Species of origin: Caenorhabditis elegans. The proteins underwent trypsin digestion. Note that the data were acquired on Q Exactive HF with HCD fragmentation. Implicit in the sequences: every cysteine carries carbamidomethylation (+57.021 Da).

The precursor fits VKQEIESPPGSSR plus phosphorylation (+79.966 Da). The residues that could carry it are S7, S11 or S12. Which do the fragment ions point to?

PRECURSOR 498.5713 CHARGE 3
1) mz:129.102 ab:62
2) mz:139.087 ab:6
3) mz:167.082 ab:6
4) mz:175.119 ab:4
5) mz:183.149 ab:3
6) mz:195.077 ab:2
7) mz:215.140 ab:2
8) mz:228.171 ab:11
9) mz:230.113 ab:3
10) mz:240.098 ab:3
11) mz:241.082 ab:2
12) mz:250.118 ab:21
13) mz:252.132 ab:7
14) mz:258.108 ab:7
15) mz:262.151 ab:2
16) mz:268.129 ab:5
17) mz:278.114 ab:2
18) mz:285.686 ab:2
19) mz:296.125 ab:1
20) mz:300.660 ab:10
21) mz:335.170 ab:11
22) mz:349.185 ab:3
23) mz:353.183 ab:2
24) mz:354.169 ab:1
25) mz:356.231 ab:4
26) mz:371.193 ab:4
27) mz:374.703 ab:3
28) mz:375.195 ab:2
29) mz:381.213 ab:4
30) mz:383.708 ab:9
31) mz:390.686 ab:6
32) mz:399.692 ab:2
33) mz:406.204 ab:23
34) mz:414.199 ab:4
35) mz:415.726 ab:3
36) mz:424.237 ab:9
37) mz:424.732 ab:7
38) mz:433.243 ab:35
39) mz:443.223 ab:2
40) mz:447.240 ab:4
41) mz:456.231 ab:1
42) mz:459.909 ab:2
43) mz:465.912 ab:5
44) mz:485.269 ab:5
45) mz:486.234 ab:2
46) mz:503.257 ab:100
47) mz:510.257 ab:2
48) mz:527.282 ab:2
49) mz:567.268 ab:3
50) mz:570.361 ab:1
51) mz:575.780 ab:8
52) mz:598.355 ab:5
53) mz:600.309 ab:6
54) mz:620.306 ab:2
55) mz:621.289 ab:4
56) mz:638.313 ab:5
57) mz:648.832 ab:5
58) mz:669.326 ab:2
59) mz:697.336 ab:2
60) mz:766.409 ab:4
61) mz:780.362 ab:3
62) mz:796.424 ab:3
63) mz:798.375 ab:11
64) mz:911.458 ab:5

Site assignment: S7 (VKQEIES[Phospho]PPGSSR). y(6)++ at 300.660, y(4)+ at 406.204 and y(5)+ at 503.257 can be matched with the modification on S7, but not with it on S11. Judged by y(6)++ at 300.660, y(4)+ at 406.204 and y(5)+ at 503.257, the fit is to S7 and not to S12.

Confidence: 99%
Assigned peaks: 175.119 [y(1)+], 228.171 [b(2)+], 230.113 [internal QE-CO], 240.098 [internal QE-H2O], 252.132 [y(5)++], 258.108 [internal QE], 262.151 [y(2)+], 300.660 [y(6)++], 335.170 [y(7)-H3PO4++], 349.185 [y(3)+], 353.183 [internal QEI-H2O], 356.231 [b(3)+], 371.193 [internal QEI], 399.692 [y(8)-H3PO4++], 406.204 [y(4)+], 447.240 [b(8)-H3PO4++], 456.231 [y(9)-H3PO4++], 465.912 [precursor-H3PO4+++], 485.269 [b(4)+], 486.234 [y(5)-NH3+], 503.257 [y(5)+], 570.361 [a(5)+], 598.355 [b(5)+], 600.309 [y(6)+], 648.832 [y(12)-H3PO4++], 669.326 [y(7)-H3PO4+], 796.424 [b(7)-H3PO4+], 798.375 [y(8)-H3PO4+], 911.458 [y(9)-H3PO4+]